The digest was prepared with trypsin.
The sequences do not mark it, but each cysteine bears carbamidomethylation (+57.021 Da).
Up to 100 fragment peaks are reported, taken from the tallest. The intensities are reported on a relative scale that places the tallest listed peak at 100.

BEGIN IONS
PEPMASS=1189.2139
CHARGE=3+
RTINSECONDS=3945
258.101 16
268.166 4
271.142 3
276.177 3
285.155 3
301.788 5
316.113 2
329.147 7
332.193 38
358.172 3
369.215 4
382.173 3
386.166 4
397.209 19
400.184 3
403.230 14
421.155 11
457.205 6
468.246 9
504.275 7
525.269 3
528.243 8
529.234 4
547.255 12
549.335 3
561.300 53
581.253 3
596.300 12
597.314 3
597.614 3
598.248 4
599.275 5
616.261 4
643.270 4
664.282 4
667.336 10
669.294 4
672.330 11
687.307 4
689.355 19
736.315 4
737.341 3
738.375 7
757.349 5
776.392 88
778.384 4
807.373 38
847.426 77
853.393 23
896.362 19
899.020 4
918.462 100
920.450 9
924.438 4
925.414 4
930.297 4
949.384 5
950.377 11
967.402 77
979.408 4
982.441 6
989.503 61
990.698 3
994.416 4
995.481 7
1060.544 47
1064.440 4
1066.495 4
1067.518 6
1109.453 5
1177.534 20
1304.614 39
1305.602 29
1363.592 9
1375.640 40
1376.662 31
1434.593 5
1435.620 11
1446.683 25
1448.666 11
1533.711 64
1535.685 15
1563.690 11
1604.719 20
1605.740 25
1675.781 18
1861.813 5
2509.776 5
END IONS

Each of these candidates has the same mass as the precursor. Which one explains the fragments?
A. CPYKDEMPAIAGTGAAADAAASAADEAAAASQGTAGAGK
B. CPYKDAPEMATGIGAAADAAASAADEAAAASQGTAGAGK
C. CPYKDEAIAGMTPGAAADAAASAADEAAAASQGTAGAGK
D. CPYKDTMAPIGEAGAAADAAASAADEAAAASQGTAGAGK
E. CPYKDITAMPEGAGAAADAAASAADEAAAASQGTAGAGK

Answer D: CPYKDTMAPIGEAGAAADAAASAADEAAAASQGTAGAGK. Matched ions (b and y): 18 for A, 18 for B, 19 for C, 23 for D and 20 for E.

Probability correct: 0.99
Assignments:
268.166	int(PIG)
271.142	int(AGAA)
285.155	int(AAAA)
316.113	int(ADE)
329.147	int(EAGA)
332.193	y4
358.172	int(AASQ)
397.209	int(PIGE)
403.230	y5
421.155	b3
468.246	int(PIGEA)
504.275	y6
525.269	int(PIGEAG)
561.300	y7
664.282	b5
672.330	y8-NH3
689.355	y8
737.341	b14-H2O++
776.392	y9
847.426	y10
896.362	b7
918.462	y11
949.384	b8-H2O
950.377	b8-NH3
967.402	b8
989.503	y12
1060.544	y13
1064.440	b9
1066.495	y26++
1177.534	b10
1304.614	y15
1363.592	b12
1375.640	y16
1446.683	y17
1533.711	y18
1675.781	y20